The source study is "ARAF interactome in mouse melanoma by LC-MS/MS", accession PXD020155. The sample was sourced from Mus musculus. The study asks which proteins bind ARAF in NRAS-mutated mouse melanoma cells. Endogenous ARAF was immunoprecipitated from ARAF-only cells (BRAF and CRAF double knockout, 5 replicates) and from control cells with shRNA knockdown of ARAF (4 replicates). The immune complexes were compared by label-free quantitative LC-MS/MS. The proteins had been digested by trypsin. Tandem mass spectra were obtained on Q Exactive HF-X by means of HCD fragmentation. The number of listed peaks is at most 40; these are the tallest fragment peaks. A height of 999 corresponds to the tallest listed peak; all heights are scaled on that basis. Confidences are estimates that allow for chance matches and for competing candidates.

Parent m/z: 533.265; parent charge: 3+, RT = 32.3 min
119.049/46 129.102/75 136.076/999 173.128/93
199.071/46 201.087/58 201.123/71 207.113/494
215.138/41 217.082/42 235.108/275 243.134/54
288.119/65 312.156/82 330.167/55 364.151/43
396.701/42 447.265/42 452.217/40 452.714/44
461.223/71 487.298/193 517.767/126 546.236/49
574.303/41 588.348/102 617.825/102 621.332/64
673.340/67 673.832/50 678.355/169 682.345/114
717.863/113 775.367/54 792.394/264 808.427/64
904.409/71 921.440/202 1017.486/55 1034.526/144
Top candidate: YAESILENGSSSGRK [very strong, 99%]
Calculated monoisotopic mass: 1596.7744 Da; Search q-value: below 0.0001; Protein's organism: Mus musculus; Order not fixed by the main ion series: S12-K15
Ions assigned: 136.076 immonium Y, 207.113 a2, 235.108 b2, 792.394 y8, 921.440 y9, 678.355 y7, 1034.526 y10, 517.767 y10 2+, 682.345 y13 2+, 717.863 y14 2+, 617.825 y12 2+, 173.128 int(SI-CO), 312.156 int(ESI-H2O), 129.102 y1-H2O, 904.409 y9-NH3, 461.223 y9 2+, 201.123 int(SI), 673.340 y13-H2O 2+, 288.119 int(AES), 621.332 y6, 201.087 int(AE), 1017.486 y10-NH3, 330.167 int(ESI), 243.134 int(LE), 775.367 y8-NH3, 673.832 y13-NH3 2+, 199.071 int(ES-H2O), 452.714 y9-NH3 2+, 364.151 b3, 396.701 y8 2+, 447.265 y4, 217.082 int(ES), 215.138 int(LE-CO), 574.303 y11 2+, 452.217 y9-H2O 2+